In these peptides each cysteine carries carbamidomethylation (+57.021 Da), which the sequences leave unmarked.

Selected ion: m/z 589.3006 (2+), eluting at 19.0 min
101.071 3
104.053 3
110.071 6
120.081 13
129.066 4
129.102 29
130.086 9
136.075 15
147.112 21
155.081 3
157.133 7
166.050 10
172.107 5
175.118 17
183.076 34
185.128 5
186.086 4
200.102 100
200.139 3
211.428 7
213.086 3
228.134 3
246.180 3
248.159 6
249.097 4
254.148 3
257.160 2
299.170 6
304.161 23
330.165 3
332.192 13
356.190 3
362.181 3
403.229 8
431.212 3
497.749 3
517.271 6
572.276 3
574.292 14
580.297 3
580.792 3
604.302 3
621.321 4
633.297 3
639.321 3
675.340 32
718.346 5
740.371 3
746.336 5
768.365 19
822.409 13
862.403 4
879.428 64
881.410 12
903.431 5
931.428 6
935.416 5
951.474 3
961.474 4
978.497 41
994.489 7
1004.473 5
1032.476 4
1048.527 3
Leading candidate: AQVGFTGNAGQK (0.99)
Formula: C50H80N16O17; Mass error: -1.8 ppm; Explained intensity: 68%; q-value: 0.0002; Observed mass: 1176.587 Da
Peak labels: 200.102 [b2], 879.428 [y9], 978.497 [y10], 183.076 [b2-NH3], 675.340 [y7], 129.102 [y1-H2O], 147.112 [y1], 574.292 [y6], 332.192 [y3], 822.409 [y8], 120.081 [imm F], 130.086 [y1-NH3], 403.229 [y4], 299.170 [b3], 517.271 [y5], 903.431 [b10], 172.107 [a2], 186.086 [internal NA], 961.474 [y10-NH3], 129.066 [internal AG], 862.403 [y9-NH3], 604.302 [b6], 356.190 [b4], 580.297 [parent-H2O^2+], 200.139 [internal QV-CO], 580.792 [parent-NH3^2+], 101.071 [imm Q], 431.212 [y9-H2O^2+], 228.134 [internal QV], 257.160 [y2-H2O]
Apparently also in the isolation window: RYVYGEYTK/2 at m/z 589.80, with 248.159 [y2], 639.321 [b5], 768.365 [b6], 931.428 [b7], 1032.476 [b8]

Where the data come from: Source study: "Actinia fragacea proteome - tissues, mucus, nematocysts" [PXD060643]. The sample was obtained from Actinia fragacea. Conditions of this sample: material: nematocysts; extract: SDT buffer protein extract, trypsin digest. Peptides were produced with trypsin as the protease. Acquisition was done on Q Exactive HF.